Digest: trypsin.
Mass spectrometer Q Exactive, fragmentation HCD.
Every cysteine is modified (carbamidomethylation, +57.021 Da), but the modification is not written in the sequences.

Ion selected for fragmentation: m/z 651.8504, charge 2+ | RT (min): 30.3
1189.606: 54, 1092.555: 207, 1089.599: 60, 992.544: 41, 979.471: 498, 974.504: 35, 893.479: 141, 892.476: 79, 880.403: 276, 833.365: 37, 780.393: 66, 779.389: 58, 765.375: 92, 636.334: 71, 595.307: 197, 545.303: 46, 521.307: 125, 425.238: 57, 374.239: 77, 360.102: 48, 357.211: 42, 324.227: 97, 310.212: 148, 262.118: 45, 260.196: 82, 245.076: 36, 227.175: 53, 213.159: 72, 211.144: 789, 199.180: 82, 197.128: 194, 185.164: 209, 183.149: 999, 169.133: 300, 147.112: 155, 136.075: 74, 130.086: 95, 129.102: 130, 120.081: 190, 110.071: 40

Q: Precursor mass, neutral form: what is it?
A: Taking the proton mass 1.00728 off the m/z and then multiplying by 2 gives 1301.686 Da.

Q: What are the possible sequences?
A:
  LPIVDEDFNLK: 99%

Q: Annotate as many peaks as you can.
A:
183.149  a2
211.144  b2
979.471  y8
880.403  y7
185.164  int IV-CO
1092.555  y9
595.307  y10++
120.081  imm F
147.112  y1
310.212  int PIV
129.102  y1-H2O
521.307  y4
324.227  b3
130.086  y1-NH3
765.375  y6
260.196  y2
374.239  y3
213.159  int IV
636.334  y5
425.238  int PIVD
1189.606  y10
360.102  int DED
262.118  int FN
357.211  y3-NH3
245.076  int DE

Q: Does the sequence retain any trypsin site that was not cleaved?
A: No site was missed.

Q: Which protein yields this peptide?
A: Inosine-5'-monophosphate dehydrogenase (guaB, F4LRW9, Tepidanaerobacter acetatoxydans), residues 181 to 191.

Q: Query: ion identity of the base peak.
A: For m/z 183.149, the assignment is a2: the first 2 residues (LP), charge 1+, minus CO.